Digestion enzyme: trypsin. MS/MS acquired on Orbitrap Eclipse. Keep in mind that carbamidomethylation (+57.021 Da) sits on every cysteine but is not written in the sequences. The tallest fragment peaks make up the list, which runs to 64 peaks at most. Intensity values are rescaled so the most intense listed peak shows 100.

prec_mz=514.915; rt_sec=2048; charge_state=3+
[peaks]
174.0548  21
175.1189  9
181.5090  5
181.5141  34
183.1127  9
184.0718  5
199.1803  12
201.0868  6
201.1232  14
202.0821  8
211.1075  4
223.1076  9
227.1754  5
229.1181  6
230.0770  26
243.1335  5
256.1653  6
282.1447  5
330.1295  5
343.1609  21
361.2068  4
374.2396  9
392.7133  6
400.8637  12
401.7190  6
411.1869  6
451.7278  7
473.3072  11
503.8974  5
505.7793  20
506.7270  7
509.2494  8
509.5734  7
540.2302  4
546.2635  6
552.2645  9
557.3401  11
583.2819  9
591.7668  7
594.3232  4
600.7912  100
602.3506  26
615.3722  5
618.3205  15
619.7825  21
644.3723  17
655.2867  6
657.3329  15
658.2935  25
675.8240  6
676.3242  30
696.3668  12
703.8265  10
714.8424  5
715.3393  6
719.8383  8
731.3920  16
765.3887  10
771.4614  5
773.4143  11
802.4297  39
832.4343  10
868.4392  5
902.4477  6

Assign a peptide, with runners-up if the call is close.
- NDLPSNHFGEGVTR (99%)

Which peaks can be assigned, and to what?
175.1189 = y1, 618.3205 = y6, 765.3887 = y7, 902.4477 = y8, 451.7278 = y8^2, 552.2645 = y10^2, 600.7912 = y11^2, 400.8637 = y11^3, 657.3329 = y12^2, 714.8424 = y13^2, 230.0770 = b2, 343.1609 = b3, 202.0821 = a2, 715.3393 = y13^2 isotope